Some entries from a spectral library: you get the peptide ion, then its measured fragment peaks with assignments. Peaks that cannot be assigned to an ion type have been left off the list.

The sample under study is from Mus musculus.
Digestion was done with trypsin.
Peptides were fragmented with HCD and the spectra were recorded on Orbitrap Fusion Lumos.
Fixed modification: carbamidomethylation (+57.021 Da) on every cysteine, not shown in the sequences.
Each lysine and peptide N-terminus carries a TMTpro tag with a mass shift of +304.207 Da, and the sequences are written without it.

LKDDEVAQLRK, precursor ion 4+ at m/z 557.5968
mz 451.320 intens 100 (y1)
mz 305.215 intens 93 (whole tag)
mz 605.352 intens 88 (b5^2)
mz 574.360 intens 73 (y7^2)
mz 540.831 intens 68 (b4^2)
mz 654.888 intens 66 (b6^2)
mz 418.298 intens 57 (b1)
mz 483.317 intens 56 (b3^2)
mz 509.838 intens 55 (y6^2)
mz 631.874 intens 35 (y8^2)
mz 101.071 intens 33 (Imm-Q)
mz 754.435 intens 26 (b8^2)
Chance of being right: 0.99

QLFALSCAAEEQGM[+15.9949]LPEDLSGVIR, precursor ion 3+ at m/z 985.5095
mz 764.463 intens 100 (b4)
mz 644.409 intens 64 (y6)
mz 433.273 intens 47 (b1)
mz 693.426 intens 41 (b3)
mz 546.358 intens 41 (b2)
mz 877.547 intens 38 (b5)
mz 175.119 intens 31 (y1)
mz 1239.677 intens 30 (y12-64 isotope)
mz 1238.678 intens 28 (y12-64)
mz 888.479 intens 15 (y8)
mz 120.081 intens 14 (Imm-F)
mz 759.438 intens 13 (y7)
mz 965.582 intens 13 (b6 isotope)
mz 531.328 intens 13 (y5)
mz 964.585 intens 13 (b6)
mz 444.292 intens 12 (y4)
mz 1098.609 intens 12 (y10)
mz 946.572 intens 11 (b6-18)
mz 1195.646 intens 10 (b8)
mz 1625.819 intens 10 (y15-64 isotope)
mz 1495.782 intens 9 (y14-64)
mz 305.215 intens 9 (whole tag)
mz 1124.603 intens 8 (b7)
mz 101.071 intens 8 (Imm-Q)
mz 1624.810 intens 7 (y15-64)
mz 303.113 intens 7 (internal-CAA)
mz 1366.732 intens 7 (y13-64)
mz 271.177 intens 7 (y2-17)
mz 405.279 intens 7 (a1)
mz 319.108 intens 7 (internal-SCA)
mz 342.131 intens 6 (internal-PED)
mz 1266.682 intens 6 (b9)
mz 849.554 intens 6 (a5)
Chance of being right: 0.90

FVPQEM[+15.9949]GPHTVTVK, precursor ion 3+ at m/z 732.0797
mz 710.745 intens 100 (precursor-64^3)
mz 451.320 intens 87 (y1)
mz 551.352 intens 87 (b2)
mz 651.436 intens 59 (y3)
mz 700.879 intens 58 (y10-18^2)
mz 452.284 intens 40 (b1)
mz 790.441 intens 38 (y12-64^2)
mz 305.214 intens 37 (whole tag)
mz 851.553 intens 29 (y5)
mz 750.504 intens 22 (y4)
mz 905.505 intens 18 (b5)
mz 550.390 intens 16 (y2)
mz 822.439 intens 14 (y12^2)
mz 776.463 intens 12 (b4)
mz 713.857 intens 11 (b10-18^2)
mz 1109.559 intens 10 (b7)
Chance of being right: 0.99

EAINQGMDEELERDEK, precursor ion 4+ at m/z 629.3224
mz 505.295 intens 100 (b2)
mz 618.380 intens 56 (b3)
mz 827.901 intens 50 (y11^2)
mz 733.870 intens 47 (y9^2)
mz 676.356 intens 28 (y8^2)
mz 434.258 intens 26 (b1)
mz 799.390 intens 19 (y10^2)
mz 732.423 intens 19 (b4)
mz 611.835 intens 17 (y7^2)
mz 487.285 intens 12 (b2-18)
mz 451.320 intens 12 (y1)
mz 547.313 intens 12 (y6^2)
mz 883.416 intens 10 (y12-17^2)
mz 426.250 intens 9 (y4^2)
mz 590.385 intens 8 (a3)
mz 667.352 intens 8 (y8-18^2)
mz 243.109 intens 8 (internal-NQ)
mz 490.772 intens 7 (y5^2)
mz 900.477 intens 7 (b6-17)
mz 477.300 intens 7 (a2)
mz 600.368 intens 6 (b3-18)
mz 305.215 intens 6 (whole tag)
mz 580.365 intens 5 (y2)
mz 695.392 intens 5 (y3)
mz 948.950 intens 5 (y13^2)
mz 725.363 intens 4 (y9-17^2)
mz 724.865 intens 4 (y9-18^2)
mz 917.498 intens 4 (b6)
mz 891.929 intens 4 (y12^2)
mz 101.071 intens 4 (Imm-Q)
mz 104.053 intens 4 (Imm-M)
mz 603.330 intens 3 (y7-18^2 isotope)
mz 245.077 intens 3 (internal-DE)
mz 882.923 intens 3 (y12-18^2)
mz 860.480 intens 3 (b5)
mz 602.829 intens 3 (y7-18^2)
Chance of being right: 0.99